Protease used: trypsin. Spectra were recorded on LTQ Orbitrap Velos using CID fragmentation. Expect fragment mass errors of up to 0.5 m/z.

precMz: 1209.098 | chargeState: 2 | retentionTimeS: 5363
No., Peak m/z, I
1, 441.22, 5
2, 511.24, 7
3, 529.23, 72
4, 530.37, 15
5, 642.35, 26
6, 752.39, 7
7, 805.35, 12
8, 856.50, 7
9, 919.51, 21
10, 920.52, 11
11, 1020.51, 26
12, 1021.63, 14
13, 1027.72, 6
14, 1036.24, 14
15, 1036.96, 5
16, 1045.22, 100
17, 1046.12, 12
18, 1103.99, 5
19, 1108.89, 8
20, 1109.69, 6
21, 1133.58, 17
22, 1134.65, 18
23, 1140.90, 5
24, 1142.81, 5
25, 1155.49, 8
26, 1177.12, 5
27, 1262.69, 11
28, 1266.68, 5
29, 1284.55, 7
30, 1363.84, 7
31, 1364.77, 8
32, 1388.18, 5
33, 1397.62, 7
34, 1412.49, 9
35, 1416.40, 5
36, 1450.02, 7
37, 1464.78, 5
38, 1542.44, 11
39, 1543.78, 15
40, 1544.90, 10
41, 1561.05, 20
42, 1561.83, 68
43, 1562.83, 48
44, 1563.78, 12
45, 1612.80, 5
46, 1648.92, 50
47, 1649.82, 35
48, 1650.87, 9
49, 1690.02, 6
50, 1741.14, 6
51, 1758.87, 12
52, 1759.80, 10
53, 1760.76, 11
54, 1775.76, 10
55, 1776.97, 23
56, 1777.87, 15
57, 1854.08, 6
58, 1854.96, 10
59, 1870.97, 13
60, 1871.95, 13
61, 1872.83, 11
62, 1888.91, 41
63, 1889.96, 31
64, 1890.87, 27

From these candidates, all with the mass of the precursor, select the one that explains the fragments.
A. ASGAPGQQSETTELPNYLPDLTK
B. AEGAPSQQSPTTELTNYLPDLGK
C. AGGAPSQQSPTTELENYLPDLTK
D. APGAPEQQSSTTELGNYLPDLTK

Candidate B, AEGAPSQQSPTTELTNYLPDLGK. The number of matched b and y ions is 1 for A, 21 for B, 1 for C and 8 for D.

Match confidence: high, 99%
Marked peaks:
  529.23 y5
  642.35 y6
  805.35 y7
  919.51 y8
  1020.51 y9
  1133.58 y10
  1262.69 y11
  1363.84 y12
  1464.78 y13
  1561.83 y14
  1648.92 y15
  1776.97 y16
  1045.22 y19(2+)
  856.50 b9
  1155.49 b12
  1284.55 b13
  1397.62 b14
  1612.80 b16
  1775.76 b17
  1888.91 b18
  511.24 y5-H2O
  1543.78 y14-H2O
  1036.24 y19-H2O(2+)
  752.39 b8-NH3
  1266.68 b13-H2O
  1870.97 b18-H2O
  1758.87 y16-H2O or b17-NH3
  530.37 y5 13C
  920.52 y8 13C
  1021.63 y9 13C
  1544.90 y14-H2O 13C
  1562.83 y14 13C
  1649.82 y15 13C
  1777.87 y16 13C
  1871.95 b18-H2O 13C
  1889.96 b18 13C